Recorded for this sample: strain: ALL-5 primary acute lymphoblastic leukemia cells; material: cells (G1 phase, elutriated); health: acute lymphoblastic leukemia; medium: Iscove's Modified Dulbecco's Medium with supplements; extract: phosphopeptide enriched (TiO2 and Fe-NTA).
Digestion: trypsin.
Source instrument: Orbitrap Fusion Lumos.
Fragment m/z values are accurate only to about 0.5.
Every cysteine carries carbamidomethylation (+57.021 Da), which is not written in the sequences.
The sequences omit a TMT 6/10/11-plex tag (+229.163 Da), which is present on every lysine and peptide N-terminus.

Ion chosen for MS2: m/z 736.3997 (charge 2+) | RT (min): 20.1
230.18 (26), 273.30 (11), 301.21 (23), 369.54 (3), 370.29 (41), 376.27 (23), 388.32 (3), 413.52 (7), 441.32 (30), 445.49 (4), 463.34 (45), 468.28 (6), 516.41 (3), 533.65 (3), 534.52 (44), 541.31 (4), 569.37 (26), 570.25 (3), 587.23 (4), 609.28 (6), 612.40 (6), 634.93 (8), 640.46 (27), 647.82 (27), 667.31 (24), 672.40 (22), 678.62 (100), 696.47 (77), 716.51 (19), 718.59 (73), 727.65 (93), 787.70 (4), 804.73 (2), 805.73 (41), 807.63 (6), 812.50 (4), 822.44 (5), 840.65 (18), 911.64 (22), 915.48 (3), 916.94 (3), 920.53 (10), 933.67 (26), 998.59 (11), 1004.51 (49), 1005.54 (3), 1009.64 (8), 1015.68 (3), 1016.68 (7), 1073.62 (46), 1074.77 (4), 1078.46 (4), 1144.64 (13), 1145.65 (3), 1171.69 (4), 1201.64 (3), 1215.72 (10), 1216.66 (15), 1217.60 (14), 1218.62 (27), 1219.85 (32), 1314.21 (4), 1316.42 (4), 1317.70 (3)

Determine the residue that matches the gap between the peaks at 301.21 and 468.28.
For a gap of 167.07, the match is serine (S) with phosphorylation, with residue mass 167.00.

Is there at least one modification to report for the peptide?
Yes. Mods: phosphorylation on S2.

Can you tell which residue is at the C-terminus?
K, lysine.

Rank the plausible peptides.
  AS[+79.9663]AQASLASK: 99%

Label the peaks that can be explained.
* 727.65 = precursor-H2O^2+
* 1004.51 = y8
* 1073.62 = y9-H3PO4
* 463.34 = y2
* 534.52 = y3
* 805.73 = y6
* 370.29 = b2-H3PO4
* 441.32 = b3-H3PO4
* 640.46 = b5-H3PO4
* 933.67 = y7
* 569.37 = b4-H3PO4
* 667.31 = b4
* 301.21 = b1
* 376.27 = y1
* 911.64 = b8-H3PO4
* 716.51 = y5-H2O
* 840.65 = b7-H3PO4
* 998.59 = b9-H3PO4
* 273.30 = a1
* 920.53 = b7-H2O
* 1009.64 = b8
* 468.28 = b2
* 1078.46 = b9-H2O
* 1074.77 = y9-H3PO4 13C
* 1171.69 = y9
* 787.70 = y6-H2O
* 516.41 = y3-H2O
* 915.48 = y7-H2O
* 570.25 = b4-H3PO4 13C
* 1005.54 = y8 13C

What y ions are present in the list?
y1, y2, y3, y6, y7, y8 and y9.